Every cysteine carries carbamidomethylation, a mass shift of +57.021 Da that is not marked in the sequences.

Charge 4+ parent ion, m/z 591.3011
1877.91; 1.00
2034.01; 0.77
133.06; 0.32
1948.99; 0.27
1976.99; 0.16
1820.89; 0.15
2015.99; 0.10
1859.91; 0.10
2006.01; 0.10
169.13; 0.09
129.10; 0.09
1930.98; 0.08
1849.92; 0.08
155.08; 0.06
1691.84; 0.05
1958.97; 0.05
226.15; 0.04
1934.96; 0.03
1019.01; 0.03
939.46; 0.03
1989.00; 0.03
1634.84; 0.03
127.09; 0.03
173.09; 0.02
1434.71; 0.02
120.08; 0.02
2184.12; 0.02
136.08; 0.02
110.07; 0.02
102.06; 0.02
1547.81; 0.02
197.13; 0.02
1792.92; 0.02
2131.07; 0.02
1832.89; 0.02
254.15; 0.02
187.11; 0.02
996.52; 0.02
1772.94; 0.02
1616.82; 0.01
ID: YRKLLEGEECRLSGEGVGPVN
Probability correct: 0.99
PTMs: only the fixed ones
Error: +0.3 ppm
Peak labels:
- b_16+, 1877.91
- b_18+, 2034.01
- y_1+, 133.06
- a_17+, 1948.99
- b_17+, 1976.99
- b_15+, 1820.89
- b_18-H2O+, 2015.99
- b_16-H2O+, 1859.91
- a_18+, 2006.01
- internal PV-CO, 169.13
- a_16+, 1849.92
- internal GP, 155.08
- b_14+, 1691.84
- b_17-H2O+, 1958.97
- b_16++, 939.46
- b_13+, 1634.84
- internal GP-CO, 127.09
- b_11+, 1434.71
- Imm-Y, 136.08
- Imm-E, 102.06
- b_12+, 1547.81
- internal PV, 197.13
- b_19+, 2131.07
- internal VGP, 254.15
- b_13-H2O+, 1616.82

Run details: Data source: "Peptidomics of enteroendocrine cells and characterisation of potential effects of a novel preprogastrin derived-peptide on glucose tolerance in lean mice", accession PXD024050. The sample was taken from Mus musculus. Peptides analyzed as is, no protease digest. Instrument | Q Exactive.